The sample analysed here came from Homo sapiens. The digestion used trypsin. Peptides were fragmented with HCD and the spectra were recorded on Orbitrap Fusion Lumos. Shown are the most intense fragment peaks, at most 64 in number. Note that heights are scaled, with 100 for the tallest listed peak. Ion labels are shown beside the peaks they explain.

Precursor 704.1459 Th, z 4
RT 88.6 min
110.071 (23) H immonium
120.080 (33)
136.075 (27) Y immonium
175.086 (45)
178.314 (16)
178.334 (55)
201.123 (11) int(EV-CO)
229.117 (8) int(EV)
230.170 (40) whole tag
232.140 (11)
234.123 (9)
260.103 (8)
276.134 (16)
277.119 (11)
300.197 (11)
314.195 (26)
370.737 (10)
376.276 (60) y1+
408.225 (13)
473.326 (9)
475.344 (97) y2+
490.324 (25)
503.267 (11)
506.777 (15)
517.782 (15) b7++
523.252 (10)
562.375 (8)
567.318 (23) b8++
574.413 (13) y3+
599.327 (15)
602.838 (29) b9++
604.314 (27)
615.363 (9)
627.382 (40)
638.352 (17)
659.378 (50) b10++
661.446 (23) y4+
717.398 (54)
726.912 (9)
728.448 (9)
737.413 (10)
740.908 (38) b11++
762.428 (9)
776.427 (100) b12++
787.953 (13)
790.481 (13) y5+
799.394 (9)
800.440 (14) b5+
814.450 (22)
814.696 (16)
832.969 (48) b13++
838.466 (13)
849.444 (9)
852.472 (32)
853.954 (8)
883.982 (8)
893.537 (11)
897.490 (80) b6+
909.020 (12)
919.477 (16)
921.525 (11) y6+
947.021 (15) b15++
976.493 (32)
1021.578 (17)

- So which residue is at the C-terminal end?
  It is lysine (K).

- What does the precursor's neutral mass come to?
  Subtract 1.00728 from the m/z and multiply the result by 4: 2812.554 Da.

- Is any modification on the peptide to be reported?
  Yes, this peptide carries a TMT 6/10/11-plex tag on K4 and a TMT 6/10/11-plex tag on K21.

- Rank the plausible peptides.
  VNDK[+229.1629]NPHVALYALEVMESVVK[+229.1629]
Estimated confidence: confident

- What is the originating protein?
  Hepatocyte growth factor-regulated tyrosine kinase substrate (HGS, O14964), residues 53 to 73.

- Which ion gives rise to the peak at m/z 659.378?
  The signal at m/z 659.378 is annotated b10++: the first 10 residues (VNDKNPHVAL), charge 2+.

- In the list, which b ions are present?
  b5, b6, b7, b8, b9, b10, b11, b12, b13 and b15.